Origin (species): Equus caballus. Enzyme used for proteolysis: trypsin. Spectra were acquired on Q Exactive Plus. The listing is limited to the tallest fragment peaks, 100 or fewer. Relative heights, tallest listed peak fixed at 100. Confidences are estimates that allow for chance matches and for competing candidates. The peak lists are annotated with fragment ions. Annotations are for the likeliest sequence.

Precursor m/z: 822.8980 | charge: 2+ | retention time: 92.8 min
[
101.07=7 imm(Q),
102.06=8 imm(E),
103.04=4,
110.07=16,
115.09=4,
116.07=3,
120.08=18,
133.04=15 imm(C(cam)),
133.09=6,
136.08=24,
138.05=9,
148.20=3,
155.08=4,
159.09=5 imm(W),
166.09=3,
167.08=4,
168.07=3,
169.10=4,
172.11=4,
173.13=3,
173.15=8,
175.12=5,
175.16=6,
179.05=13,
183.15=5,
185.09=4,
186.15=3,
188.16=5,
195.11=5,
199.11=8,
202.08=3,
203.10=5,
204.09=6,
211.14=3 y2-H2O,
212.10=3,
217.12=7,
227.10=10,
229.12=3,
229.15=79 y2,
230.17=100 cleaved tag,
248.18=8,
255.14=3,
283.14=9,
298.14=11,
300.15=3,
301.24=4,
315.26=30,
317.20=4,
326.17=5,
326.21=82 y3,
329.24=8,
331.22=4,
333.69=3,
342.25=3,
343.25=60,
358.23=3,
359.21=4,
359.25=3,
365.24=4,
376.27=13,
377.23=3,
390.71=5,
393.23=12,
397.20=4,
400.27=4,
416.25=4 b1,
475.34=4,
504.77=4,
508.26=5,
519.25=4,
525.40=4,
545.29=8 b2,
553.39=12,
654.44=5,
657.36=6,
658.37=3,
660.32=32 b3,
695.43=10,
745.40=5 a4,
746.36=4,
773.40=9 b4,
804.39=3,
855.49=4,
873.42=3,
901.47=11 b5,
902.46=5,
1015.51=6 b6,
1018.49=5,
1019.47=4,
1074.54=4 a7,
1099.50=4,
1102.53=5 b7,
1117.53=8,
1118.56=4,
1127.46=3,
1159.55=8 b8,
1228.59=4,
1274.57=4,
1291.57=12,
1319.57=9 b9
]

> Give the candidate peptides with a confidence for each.
(tmt)-WEDIQNSGC(cam)PPL (99%)